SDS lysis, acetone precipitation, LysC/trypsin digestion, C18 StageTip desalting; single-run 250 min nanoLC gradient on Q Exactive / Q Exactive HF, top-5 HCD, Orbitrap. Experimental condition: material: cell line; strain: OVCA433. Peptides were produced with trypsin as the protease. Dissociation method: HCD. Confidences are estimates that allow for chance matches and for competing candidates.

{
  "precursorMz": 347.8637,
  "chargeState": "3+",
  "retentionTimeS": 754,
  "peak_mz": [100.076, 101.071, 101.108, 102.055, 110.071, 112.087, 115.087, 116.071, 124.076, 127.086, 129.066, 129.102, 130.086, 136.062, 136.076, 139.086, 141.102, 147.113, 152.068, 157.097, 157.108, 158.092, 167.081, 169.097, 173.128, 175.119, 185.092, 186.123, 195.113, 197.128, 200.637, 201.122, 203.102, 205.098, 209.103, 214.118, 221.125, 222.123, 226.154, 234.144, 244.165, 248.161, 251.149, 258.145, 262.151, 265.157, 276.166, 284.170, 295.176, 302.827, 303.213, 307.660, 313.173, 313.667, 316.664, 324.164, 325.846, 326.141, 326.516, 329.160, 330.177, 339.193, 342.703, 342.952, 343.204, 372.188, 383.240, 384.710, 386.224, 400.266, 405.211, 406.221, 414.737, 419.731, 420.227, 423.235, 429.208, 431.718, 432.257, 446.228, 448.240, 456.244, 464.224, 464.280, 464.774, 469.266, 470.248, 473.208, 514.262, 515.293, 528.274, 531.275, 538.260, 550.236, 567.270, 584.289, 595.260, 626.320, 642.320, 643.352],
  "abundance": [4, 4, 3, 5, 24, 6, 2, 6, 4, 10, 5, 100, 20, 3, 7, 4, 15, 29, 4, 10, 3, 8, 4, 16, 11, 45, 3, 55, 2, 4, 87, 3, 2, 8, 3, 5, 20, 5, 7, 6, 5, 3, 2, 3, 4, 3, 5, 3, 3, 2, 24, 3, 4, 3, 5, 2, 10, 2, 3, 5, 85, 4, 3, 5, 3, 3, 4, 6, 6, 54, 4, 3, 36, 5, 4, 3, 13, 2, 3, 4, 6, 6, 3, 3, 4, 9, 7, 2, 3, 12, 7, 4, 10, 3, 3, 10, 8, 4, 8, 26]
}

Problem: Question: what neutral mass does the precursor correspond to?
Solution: Result 1040.569 Da; calc: (m/z − 1.00728) × 3.

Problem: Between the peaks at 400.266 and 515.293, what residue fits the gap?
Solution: Difference 115.027, in line with aspartate (D) (residue mass 115.027).

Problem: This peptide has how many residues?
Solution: Number of residues: 9.

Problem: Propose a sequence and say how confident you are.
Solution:
1. NVGKQDPKR 99%

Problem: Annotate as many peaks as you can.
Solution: 175.12 = y1, 303.21 = y2, 400.27 = y3, 200.64 = y3^2, 515.29 = y4, 643.35 = y5, 386.22 = y6^2, 414.74 = y7^2, 214.12 = b2, 642.32 = b6, 157.11 = y1-H2O, 158.09 = y1-NH3, 383.24 = y3-NH3, 626.32 = y5-NH3, 313.17 = y5-H2O^2, 313.67 = y5-NH3^2, 406.22 = y7-NH3^2, 186.12 = a2, 372.19 = internal KQD, 429.21 = internal GKQD, 101.07 = imm(Q), 101.11 = imm(K), 112.09 = imm(R-NH3)

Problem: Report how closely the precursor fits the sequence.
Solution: Computed m/z 347.8648, giving -3.3 ppm error.